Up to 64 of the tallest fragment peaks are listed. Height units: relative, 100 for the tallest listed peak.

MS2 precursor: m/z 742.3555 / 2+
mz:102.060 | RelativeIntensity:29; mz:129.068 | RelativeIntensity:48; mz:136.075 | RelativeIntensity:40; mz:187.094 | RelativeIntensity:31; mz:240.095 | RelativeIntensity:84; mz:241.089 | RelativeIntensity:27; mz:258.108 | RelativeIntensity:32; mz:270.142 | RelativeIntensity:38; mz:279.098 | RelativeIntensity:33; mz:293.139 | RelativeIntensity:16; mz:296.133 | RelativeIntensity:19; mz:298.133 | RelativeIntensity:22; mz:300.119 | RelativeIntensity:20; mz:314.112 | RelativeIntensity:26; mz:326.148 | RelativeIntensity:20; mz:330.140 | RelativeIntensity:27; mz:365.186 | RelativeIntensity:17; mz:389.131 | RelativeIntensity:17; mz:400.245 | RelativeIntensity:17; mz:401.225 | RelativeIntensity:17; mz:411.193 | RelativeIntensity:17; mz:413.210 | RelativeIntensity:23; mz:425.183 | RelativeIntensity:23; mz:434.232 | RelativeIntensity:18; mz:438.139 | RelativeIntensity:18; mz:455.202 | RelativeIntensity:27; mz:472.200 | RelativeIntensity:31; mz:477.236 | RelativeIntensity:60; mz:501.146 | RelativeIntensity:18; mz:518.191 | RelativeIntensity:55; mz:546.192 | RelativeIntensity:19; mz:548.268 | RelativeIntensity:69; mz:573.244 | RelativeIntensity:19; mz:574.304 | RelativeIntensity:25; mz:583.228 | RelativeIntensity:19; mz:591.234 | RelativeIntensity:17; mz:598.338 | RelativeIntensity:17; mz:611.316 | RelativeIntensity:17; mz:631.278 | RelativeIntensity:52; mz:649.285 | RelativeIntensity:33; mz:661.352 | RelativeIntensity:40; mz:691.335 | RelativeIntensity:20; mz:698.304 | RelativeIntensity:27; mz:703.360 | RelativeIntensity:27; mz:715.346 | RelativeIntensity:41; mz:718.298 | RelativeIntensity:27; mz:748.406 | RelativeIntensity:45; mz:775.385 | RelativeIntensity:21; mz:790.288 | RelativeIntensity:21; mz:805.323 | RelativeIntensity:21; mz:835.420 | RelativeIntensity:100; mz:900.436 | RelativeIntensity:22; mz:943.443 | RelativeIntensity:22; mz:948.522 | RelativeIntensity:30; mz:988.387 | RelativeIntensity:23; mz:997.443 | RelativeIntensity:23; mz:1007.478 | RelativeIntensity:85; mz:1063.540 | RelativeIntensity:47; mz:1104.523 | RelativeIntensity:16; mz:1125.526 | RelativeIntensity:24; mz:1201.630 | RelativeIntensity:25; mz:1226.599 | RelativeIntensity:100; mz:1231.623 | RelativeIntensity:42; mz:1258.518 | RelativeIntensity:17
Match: EQYDLSSLAKSEGG
Estimated confidence: 99%
Formula: C62H98N16O26
Intensity explained: 48%
Cleavages seen: 8 of 13
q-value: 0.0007
Protein match: Cation-independent mannose-6-phosphate receptor (IGF2R, P11717)
Species: Homo sapiens
Neutral mass: 1482.696 Da
Explained peaks:
mz:102.060 | RelativeIntensity:29 | ann:?; mz:129.068 | RelativeIntensity:48 | ann:?; mz:136.075 | RelativeIntensity:40 | ann:imm Y; mz:187.094 | RelativeIntensity:31 | ann:?; mz:240.095 | RelativeIntensity:84 | ann:b2-H2O; mz:241.089 | RelativeIntensity:27 | ann:b2-NH3; mz:258.108 | RelativeIntensity:32 | ann:b2; mz:270.142 | RelativeIntensity:38 | ann:?; mz:279.098 | RelativeIntensity:33 | ann:int YD; mz:293.139 | RelativeIntensity:16 | ann:?; mz:296.133 | RelativeIntensity:19 | ann:?; mz:298.133 | RelativeIntensity:22 | ann:?; mz:300.119 | RelativeIntensity:20 | ann:?; mz:314.112 | RelativeIntensity:26 | ann:?; mz:326.148 | RelativeIntensity:20 | ann:?; mz:330.140 | RelativeIntensity:27 | ann:?; mz:365.186 | RelativeIntensity:17 | ann:?; mz:389.131 | RelativeIntensity:17 | ann:?; mz:400.245 | RelativeIntensity:17 | ann:?; mz:401.225 | RelativeIntensity:17 | ann:?; mz:411.193 | RelativeIntensity:17 | ann:?; mz:413.210 | RelativeIntensity:23 | ann:?; mz:425.183 | RelativeIntensity:23 | ann:?; mz:434.232 | RelativeIntensity:18 | ann:?; mz:438.139 | RelativeIntensity:18 | ann:?; mz:455.202 | RelativeIntensity:27 | ann:?; mz:472.200 | RelativeIntensity:31 | ann:?; mz:477.236 | RelativeIntensity:60 | ann:y5; mz:501.146 | RelativeIntensity:18 | ann:?; mz:518.191 | RelativeIntensity:55 | ann:b4-H2O; mz:546.192 | RelativeIntensity:19 | ann:?; mz:548.268 | RelativeIntensity:69 | ann:y6; mz:573.244 | RelativeIntensity:19 | ann:?; mz:574.304 | RelativeIntensity:25 | ann:?; mz:583.228 | RelativeIntensity:19 | ann:?; mz:591.234 | RelativeIntensity:17 | ann:?; mz:598.338 | RelativeIntensity:17 | ann:?; mz:611.316 | RelativeIntensity:17 | ann:?; mz:631.278 | RelativeIntensity:52 | ann:b5-H2O; mz:649.285 | RelativeIntensity:33 | ann:b5; mz:661.352 | RelativeIntensity:40 | ann:y7; mz:691.335 | RelativeIntensity:20 | ann:?; mz:698.304 | RelativeIntensity:27 | ann:?; mz:703.360 | RelativeIntensity:27 | ann:?; mz:715.346 | RelativeIntensity:41 | ann:?; mz:718.298 | RelativeIntensity:27 | ann:b6-H2O; mz:748.406 | RelativeIntensity:45 | ann:y8; mz:775.385 | RelativeIntensity:21 | ann:?; mz:790.288 | RelativeIntensity:21 | ann:?; mz:805.323 | RelativeIntensity:21 | ann:b7-H2O; mz:835.420 | RelativeIntensity:100 | ann:y9; mz:900.436 | RelativeIntensity:22 | ann:?; mz:943.443 | RelativeIntensity:22 | ann:?; mz:948.522 | RelativeIntensity:30 | ann:y10; mz:988.387 | RelativeIntensity:23 | ann:?; mz:997.443 | RelativeIntensity:23 | ann:?; mz:1007.478 | RelativeIntensity:85 | ann:b9; mz:1063.540 | RelativeIntensity:47 | ann:y11; mz:1104.523 | RelativeIntensity:16 | ann:?; mz:1125.526 | RelativeIntensity:24 | ann:?; mz:1201.630 | RelativeIntensity:25 | ann:?; mz:1226.599 | RelativeIntensity:100 | ann:y12; mz:1231.623 | RelativeIntensity:42 | ann:?; mz:1258.518 | RelativeIntensity:17 | ann:?

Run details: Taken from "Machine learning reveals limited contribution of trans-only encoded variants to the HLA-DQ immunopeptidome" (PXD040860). Sample species: Homo sapiens. The peptides were measured without protease digestion. Source instrument: TripleTOF 5600.